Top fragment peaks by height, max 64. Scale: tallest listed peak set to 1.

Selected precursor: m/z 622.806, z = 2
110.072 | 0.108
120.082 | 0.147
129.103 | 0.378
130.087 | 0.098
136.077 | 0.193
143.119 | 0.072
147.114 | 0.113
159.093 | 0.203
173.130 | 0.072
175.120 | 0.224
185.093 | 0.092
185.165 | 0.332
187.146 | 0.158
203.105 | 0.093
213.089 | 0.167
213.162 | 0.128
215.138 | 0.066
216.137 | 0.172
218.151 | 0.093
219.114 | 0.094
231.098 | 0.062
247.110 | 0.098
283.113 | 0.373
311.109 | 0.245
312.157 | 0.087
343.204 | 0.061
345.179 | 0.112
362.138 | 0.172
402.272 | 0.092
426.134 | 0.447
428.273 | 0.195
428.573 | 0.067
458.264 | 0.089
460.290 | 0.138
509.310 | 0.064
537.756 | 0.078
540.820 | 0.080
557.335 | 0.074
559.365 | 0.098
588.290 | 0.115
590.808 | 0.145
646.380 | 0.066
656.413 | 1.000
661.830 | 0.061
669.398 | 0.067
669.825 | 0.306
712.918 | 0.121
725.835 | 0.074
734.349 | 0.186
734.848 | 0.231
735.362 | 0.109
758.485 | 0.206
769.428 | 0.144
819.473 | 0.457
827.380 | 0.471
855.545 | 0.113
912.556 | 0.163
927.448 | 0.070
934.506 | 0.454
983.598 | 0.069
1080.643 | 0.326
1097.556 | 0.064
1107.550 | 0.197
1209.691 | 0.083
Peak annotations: 656.41 -> y_6 | 819.47 -> y_7 | 934.51 -> y_8 | 426.13 -> b_3 | 283.11 -> a_2 | 311.11 -> b_2 | 175.12 -> y_1 | 136.08 -> imm. Y | 362.14 -> b_3-CH4SO | 590.81 -> parent-CH4SO++ | 460.29 -> y_4 | 247.11 -> b_2-CH4SO | 559.37 -> y_5 | 1097.56 -> y_9
First choice: M[Oxidation]YDYPVALTR
P(correct): 99%
Molecular formula: C56H85N13O17S | Intensity explained: 38% | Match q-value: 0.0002 | Protein: Uncharacterized protein (C3Y92_20560, A0A4P6HQR3) | Order taken from the database: A7-T9
Probable second peptide in the scan: ETVISKEPAGPGSVIALAK/3 at m/z 623.03, with 147.11 -> y_1 | 218.15 -> y_2 | 231.10 -> b_2 | 402.27 -> y_4 | 758.49 -> y_8 | 912.56 -> y_10 | 983.60 -> y_11 | 1080.64 -> y_12 | 1209.69 -> y_13

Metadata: Experimental condition: material: cells; genotype: wild type; treatment: electron donor: ethanol; dose: 20 mM; medium: sulfate basal medium with cobalt and vitamin B12; time: mid-exponential phase. Proteolytic enzyme: trypsin. Fragmentation by HCD; spectra measured on Orbitrap Exploris 480.